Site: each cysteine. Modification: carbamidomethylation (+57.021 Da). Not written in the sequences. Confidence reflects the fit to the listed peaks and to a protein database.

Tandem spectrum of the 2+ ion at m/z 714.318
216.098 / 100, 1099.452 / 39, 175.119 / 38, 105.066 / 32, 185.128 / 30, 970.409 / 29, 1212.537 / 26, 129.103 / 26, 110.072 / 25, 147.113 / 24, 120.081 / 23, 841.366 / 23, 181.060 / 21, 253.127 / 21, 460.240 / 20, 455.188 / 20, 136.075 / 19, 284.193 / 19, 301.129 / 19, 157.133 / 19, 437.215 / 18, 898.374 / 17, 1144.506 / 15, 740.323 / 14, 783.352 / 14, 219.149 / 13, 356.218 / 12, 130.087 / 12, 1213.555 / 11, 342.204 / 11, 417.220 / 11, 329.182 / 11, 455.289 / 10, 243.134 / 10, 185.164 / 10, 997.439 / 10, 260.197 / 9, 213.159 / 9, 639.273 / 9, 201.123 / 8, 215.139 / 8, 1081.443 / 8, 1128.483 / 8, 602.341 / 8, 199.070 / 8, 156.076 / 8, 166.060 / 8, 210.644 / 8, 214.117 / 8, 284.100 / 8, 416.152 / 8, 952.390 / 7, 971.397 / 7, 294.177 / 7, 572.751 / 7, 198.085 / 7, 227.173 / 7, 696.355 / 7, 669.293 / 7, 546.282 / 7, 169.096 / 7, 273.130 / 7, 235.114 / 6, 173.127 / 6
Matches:
1. SQIEETTSDFDR - 99%
Modifications: none
Elemental formula: C58H90N16O26
Monoisotopic mass: 1426.6212 Da
Explained intensity: 36%
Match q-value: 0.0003
Measured neutral mass: 1426.621 Da
Order not shown by the fragments: S1-Q2, S8-D9, F10-D11
Marked peaks: 120.08 Imm-F, 175.12 y1, 198.09 b2-H2O, 199.07 b2-NH3, 216.10 b2, 329.18 b3, 437.22 y3, 639.27 y5, 740.32 y6, 841.37 y7, 970.41 y8, 1081.44 y9-H2O, 1099.45 y9, 1212.54 y10
Looks chimeric with: ALVFVDNHDNQR, charge 2, m/z 714.36; its peaks: 185.13 b2, 417.22 y3, 783.35 y6, 898.37 y7, 997.44 y8, 1144.51 y9

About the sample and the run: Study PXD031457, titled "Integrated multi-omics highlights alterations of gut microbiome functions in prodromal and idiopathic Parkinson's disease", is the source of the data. Recorded for this sample: organism: human gut metagenome; material: feces. Digestion of the proteins employed trypsin. MS/MS acquired on Q Exactive HF.